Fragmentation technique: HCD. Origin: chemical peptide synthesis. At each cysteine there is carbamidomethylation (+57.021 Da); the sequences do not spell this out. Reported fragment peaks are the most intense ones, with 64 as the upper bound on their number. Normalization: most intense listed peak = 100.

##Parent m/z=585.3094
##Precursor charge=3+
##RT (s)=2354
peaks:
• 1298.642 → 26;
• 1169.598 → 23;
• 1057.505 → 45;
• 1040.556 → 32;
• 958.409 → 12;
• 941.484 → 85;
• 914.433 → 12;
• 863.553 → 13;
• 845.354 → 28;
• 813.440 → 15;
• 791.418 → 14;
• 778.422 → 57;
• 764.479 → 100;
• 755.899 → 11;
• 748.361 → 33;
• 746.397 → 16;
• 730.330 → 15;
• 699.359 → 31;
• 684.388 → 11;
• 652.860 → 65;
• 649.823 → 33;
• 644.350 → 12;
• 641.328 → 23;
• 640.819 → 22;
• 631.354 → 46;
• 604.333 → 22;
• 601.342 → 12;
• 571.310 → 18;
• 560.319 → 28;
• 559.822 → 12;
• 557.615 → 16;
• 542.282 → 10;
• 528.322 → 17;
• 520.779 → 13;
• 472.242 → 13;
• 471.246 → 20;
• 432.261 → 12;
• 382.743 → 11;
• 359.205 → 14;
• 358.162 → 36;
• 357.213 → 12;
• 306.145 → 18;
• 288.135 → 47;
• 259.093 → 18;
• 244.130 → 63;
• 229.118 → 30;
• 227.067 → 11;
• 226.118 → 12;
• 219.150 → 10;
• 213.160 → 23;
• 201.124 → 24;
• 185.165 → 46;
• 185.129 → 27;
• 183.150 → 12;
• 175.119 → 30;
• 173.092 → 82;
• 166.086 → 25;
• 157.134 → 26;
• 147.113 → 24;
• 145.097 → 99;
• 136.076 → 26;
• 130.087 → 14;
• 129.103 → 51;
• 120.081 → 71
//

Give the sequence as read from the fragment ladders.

The precursor at m/z 585.3094, charge 3+, has a neutral mass of 1752.906 Da.

Reading from the C-terminal end, the y series starts at water plus a proton (19.018):
y1 175.119: +156.101 = R
y3 432.261: +257.142 = a gap (could be E + K, or R + T, in either order)
y4 560.319: +128.058 = Q
y5 631.354: +71.035 = A
y6 778.422: +147.068 = F
y7 941.484: +163.062 = Y
y8 1040.556: +99.072 = V
y9 1169.598: +129.042 = E
y10 1298.642: +129.044 = E
Intact peptide (MH+) less the final y ion: 455.27 = an unread stretch

Starting from a proton (1.007), the b series reads from the N-terminus:
b2 173.092: +172.085 = a gap (could be A + T, in either order)
b3 244.130: +71.038 = A
b4 357.213: +113.083 = L/I
b(n) 813.440: +456.227 = an unread stretch

b 357.213 plus y 1298.642 differs from the neutral mass plus two protons by 99.07 = V

The steps fix {172.085}ALVEEVYFAQ{257.142}R, where a mass stands for residues that they leave open. Any L could be I.

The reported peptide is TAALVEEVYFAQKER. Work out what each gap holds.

The gap of 172.085 is TA, calculated 172.085.
The gap of 257.142 is KE, calculated 257.138.
The whole peptide comes to 1752.905 Da, against 1752.906 measured.

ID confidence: secure
Ion assignments: 120.08 (Imm-F) | 136.08 (Imm-Y) | 145.10 (a2) | 157.13 (int(AL-CO)) | 173.09 (b2) | 175.12 (y1) | 185.13 (int(AL)) | 185.17 (int(LV-CO)) | 201.12 (int(VE-CO)) | 213.16 (int(LV)) | 226.12 (b3-H2O) | 229.12 (int(VE)) | 244.13 (b3) | 259.09 (int(EE)) | 357.21 (b4) | 358.16 (int(VEE)) | 432.26 (y3) | 471.25 (y7++) | 520.78 (y8++) | 560.32 (y4) | 631.35 (y5) | 640.82 (y10-H2O++) | 649.82 (y10++) | 699.36 (y11++) | 755.90 (y12++) | 778.42 (y6) | 791.42 (y13++) | 813.44 (b8) | 941.48 (y7) | 1040.56 (y8) | 1169.60 (y9) | 1298.64 (y10)